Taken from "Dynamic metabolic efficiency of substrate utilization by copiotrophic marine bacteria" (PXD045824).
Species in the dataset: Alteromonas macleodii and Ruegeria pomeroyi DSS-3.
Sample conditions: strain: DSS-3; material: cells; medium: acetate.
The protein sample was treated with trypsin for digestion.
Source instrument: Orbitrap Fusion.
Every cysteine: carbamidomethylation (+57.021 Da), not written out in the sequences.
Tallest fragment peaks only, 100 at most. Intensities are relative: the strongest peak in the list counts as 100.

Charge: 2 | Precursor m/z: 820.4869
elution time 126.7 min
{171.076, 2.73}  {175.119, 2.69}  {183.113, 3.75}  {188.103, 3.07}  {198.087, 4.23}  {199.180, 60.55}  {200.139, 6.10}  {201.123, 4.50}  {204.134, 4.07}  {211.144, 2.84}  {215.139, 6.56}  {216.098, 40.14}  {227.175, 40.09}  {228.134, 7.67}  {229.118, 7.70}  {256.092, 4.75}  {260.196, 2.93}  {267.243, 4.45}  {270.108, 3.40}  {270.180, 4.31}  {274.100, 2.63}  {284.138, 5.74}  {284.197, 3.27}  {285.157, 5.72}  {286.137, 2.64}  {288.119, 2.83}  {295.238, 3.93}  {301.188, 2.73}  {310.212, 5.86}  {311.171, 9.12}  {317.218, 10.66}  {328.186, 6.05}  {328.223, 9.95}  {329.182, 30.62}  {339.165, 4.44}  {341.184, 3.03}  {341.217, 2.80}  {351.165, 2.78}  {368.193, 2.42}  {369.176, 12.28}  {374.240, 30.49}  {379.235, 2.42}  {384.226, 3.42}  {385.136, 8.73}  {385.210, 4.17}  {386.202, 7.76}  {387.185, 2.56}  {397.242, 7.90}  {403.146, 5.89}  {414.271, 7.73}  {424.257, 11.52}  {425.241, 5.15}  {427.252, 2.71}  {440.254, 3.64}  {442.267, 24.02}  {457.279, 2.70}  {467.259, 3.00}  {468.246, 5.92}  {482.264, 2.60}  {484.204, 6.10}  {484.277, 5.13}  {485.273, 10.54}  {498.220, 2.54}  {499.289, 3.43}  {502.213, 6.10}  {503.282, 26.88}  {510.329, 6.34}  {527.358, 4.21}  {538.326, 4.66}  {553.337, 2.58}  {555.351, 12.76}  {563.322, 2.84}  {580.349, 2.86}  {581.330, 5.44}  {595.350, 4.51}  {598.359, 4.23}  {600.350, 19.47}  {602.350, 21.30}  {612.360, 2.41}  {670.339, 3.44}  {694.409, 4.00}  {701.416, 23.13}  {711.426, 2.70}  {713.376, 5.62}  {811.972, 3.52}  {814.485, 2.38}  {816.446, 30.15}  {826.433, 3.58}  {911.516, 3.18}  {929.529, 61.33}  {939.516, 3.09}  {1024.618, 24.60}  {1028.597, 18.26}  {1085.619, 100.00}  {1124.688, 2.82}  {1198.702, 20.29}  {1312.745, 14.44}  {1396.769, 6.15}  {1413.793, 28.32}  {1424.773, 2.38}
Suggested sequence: IITNLGVLDVVEGGLK (99%)
Molecular formula: C74H130N18O23; Theoretical neutral mass: 1638.9556 Da; Matched intensity: 76%; Bonds covered: 13 of 15; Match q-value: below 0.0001; Protein: 3-oxoadipate CoA-succinyl transferase, beta subunit (dxnH, Q5LNX0); Protein positions: 170-185; Organism: Ruegeria pomeroyi; Order taken from the database: L15-K16
Fragment matches: 1085.619 = y11, 929.529 = y9, 199.180 = a2, 216.098 = TN internal, 227.175 = b2, 329.182 = ITN internal, 374.240 = y4, 816.446 = y8, 1413.793 = y14, 503.282 = y5, 442.267 = b4, 701.416 = y7, 602.350 = y6, 1198.702 = y12, 1028.597 = y10, 1312.745 = y13, 555.351 = b5, 424.257 = b4-18, 317.218 = y3, 485.273 = y5-18, 328.223 = b3, 311.171 = ITN-18 internal, 386.202 = TNLG internal, 414.271 = a4, 229.118 = LD internal, 228.134 = NL internal, 215.139 = IT internal, 1396.769 = y14-17, 200.139 = NL-28 internal, 328.186 = VLD internal, 310.212 = b3-18, 285.157 = NLG internal, 425.241 = b4-17, 538.326 = b5-17, 595.350 = b6-17, 201.123 = LD-28 internal, 270.180 = LGV internal, 198.087 = TN-18 internal, 527.358 = a5, 385.210 = GVLD internal, 694.409 = b7-17, 811.972 = parent-17^2, 384.226 = NLGV internal, 911.516 = y9-18, 188.103 = TN-28 internal, 260.196 = y2, 427.252 = VLDV internal, 286.137 = VEG internal